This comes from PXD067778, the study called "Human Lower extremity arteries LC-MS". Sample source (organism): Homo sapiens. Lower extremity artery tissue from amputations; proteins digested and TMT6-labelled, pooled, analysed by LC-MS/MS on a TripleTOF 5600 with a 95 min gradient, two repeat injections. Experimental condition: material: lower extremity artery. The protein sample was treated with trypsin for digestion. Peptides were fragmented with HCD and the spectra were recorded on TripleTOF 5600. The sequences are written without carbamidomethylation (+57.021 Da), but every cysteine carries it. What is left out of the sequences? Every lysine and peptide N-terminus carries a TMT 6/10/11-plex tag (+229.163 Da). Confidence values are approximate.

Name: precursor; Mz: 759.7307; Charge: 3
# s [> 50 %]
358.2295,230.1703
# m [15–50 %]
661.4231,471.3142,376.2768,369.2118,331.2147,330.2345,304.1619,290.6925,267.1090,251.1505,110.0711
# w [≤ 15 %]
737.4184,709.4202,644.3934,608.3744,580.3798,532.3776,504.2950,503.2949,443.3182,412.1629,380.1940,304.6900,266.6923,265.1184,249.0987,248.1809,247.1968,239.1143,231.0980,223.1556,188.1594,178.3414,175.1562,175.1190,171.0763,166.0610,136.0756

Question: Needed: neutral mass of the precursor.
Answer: The calculation (m/z − 1.00728) × 3 returns 2276.170 Da.

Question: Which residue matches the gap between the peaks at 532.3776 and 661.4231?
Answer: Observed difference: 129.0455. Matching residue: glutamate (E). Residue mass: 129.0426.

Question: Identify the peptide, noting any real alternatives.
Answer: QLHEYETELEDERK
Confidence in the match: 0.99
Runners-up: nothing close

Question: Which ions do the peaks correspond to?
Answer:
376.28 y1 +K
532.38 y2 +R
266.69 y2++
661.42 y3 +E
331.21 y3++
358.23 b1 +Q
471.31 b2 +L
608.37 b3 +H
304.69 b3++
737.42 b4 +E
369.21 b4++
644.39 y3-NH3
330.23 a1
443.32 a2
580.38 a3
709.42 a4
223.16 internal-LH-CO
231.10 internal-ET
239.11 internal-HE-CO
249.10 internal-HE-H2O
251.15 internal-LH
267.11 internal-HE
380.19 internal-LHE
110.07 Imm-H
136.08 Imm-Y
230.17 intact tag

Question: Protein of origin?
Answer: Myosin-11 (MYH11, P35749), residues 1597 to 1610.

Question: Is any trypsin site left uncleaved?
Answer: Yes, 1: after R13.